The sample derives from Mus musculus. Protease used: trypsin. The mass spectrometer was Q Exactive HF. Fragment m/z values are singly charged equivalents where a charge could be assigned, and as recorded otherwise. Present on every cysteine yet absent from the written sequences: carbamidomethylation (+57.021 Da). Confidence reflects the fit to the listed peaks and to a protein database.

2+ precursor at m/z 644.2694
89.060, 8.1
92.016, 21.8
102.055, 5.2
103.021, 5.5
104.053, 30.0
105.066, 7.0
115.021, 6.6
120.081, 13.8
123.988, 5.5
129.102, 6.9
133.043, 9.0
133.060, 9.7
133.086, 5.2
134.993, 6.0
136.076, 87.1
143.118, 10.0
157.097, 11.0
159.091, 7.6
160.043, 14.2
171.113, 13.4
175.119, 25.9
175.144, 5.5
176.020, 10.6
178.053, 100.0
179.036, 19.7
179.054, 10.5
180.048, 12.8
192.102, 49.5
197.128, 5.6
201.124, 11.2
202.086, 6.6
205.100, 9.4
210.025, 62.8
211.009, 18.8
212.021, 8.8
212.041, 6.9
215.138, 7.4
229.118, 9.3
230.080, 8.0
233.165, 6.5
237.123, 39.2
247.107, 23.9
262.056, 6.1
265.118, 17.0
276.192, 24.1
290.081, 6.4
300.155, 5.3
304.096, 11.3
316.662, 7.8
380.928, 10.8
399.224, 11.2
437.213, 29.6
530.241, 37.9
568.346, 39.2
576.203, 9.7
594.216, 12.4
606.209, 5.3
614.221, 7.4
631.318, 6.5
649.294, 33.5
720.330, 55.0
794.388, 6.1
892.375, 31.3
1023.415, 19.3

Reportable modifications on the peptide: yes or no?
Nope.

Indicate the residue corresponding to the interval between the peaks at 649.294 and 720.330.
The peaks are 71.036 apart, matching alanine (A) with residue mass 71.037.

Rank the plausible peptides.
{"YTMGDAPDFDR": "99%"}

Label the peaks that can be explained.
175.119 is y1 | 437.213 is y3 | 649.294 is y5 | 720.330 is y6 | 892.375 is y8 | 1023.415 is y9 | 265.118 is b2 | 247.107 is b2-H2O | 237.123 is a2 | 304.096 is internal-MGD | 104.053 is imm(M) | 120.081 is imm(F) | 136.076 is imm(Y)

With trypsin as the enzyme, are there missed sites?
There are none.